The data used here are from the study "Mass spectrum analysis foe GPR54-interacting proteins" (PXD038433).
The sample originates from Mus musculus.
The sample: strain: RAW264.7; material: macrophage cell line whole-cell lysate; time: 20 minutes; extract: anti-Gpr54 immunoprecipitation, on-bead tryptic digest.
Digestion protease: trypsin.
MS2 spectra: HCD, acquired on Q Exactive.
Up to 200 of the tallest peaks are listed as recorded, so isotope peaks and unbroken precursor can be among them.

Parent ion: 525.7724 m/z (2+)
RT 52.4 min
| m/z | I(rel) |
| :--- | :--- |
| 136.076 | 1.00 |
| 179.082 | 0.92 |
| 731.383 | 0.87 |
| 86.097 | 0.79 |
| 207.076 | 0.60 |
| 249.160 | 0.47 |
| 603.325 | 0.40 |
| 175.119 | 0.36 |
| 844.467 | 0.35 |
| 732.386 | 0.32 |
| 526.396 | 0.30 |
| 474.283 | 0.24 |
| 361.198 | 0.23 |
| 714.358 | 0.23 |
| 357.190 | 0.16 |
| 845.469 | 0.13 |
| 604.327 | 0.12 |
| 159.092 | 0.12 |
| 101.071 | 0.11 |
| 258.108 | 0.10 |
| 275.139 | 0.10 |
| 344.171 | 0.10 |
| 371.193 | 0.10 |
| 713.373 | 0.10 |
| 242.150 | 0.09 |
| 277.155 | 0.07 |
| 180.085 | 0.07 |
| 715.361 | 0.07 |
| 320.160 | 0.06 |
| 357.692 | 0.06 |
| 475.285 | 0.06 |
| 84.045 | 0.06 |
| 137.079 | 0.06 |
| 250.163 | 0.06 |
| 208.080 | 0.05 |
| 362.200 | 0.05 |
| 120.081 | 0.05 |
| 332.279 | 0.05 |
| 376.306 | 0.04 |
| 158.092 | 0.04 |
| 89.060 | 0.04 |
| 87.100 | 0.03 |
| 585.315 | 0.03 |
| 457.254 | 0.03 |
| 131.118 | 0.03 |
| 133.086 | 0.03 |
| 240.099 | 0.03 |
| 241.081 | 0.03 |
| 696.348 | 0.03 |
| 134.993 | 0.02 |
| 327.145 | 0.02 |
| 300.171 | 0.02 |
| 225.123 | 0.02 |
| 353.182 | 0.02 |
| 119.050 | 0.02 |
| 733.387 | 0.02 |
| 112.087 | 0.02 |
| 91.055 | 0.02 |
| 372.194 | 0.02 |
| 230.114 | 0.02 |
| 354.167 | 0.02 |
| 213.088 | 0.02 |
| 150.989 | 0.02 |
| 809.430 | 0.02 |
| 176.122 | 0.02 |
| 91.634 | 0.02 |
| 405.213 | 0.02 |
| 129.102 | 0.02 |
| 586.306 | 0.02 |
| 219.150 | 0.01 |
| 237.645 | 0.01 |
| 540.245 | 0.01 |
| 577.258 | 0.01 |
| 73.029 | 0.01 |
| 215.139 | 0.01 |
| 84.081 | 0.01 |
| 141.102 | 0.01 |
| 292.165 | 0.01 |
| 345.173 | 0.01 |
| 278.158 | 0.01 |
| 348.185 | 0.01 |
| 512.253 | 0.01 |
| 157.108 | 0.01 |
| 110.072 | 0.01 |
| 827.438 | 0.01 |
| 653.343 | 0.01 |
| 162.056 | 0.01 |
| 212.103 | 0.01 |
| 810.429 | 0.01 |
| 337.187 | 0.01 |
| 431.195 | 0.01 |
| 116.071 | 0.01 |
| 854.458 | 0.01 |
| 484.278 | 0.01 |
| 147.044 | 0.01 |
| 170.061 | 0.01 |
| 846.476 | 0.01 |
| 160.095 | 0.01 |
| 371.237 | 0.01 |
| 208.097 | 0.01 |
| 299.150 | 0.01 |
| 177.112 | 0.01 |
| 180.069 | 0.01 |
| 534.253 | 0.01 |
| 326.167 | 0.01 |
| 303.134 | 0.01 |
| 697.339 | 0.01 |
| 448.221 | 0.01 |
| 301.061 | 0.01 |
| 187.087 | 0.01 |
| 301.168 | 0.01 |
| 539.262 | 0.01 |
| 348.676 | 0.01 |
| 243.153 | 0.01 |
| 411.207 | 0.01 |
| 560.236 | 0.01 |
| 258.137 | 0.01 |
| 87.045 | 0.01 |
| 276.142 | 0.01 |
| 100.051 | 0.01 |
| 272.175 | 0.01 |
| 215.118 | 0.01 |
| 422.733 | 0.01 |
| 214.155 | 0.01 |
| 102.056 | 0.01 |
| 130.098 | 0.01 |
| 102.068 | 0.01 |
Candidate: (carb)-YIQELWR
How sure: fairly high, 90%
Next best: none
Mods: carbamylation on the N-terminus | Theoretical neutral mass: 1049.5294 Da | Precursor error: +0.8 ppm | Share of listed intensity explained: 82% | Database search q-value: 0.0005 | Protein: Large ribosomal subunit protein eL15 (Rpl15, Q9CZM2) | Position in protein: 6-12 | Order taken from the database: none
Annotation:
84.045 imm. E-H2O
86.097 imm. L/I
87.100 imm. L/I M+1
101.071 imm. Q
102.056 imm. E
112.087 imm. R-NH3
136.076 imm. Y
137.079 imm. Y M+1
157.108 y1-H2O
158.092 y1-NH3
159.092 imm. W
160.095 imm. W M+1
175.119 y1
176.122 y1 M+1
179.082 a1
180.085 a1 M+1
207.076 b1
208.080 b1 M+1
214.155 int. IQ-CO
230.114 int. QE-CO
240.099 int. QE-H2O
242.150 int. IQ
243.153 int. IQ M+1
258.108 int. QE
272.175 int. LW-CO
292.165 a2
300.171 int. LW
320.160 b2
344.171 y2-NH3
345.173 y2-NH3 M+1
353.182 int. IQE-H2O
357.190 y5-H2O++
357.692 y5-H2O++ M+1
361.198 y2
362.200 y2 M+1
371.193 int. IQE
372.194 int. IQE M+1
422.733 y6++
431.195 b3-NH3
448.221 b3
457.254 y3-NH3
474.283 y3
475.285 y3 M+1
484.278 int. IQEL
560.236 b4-NH3
577.258 b4
585.315 y4-H2O
603.325 y4
604.327 y4 M+1
713.373 y5-H2O
714.358 y5-NH3
715.361 y5-NH3 M+1
731.383 y5
732.386 y5 M+1
733.387 y5 M+2
827.438 y6-NH3
844.467 y6
845.469 y6 M+1
846.476 y6 M+2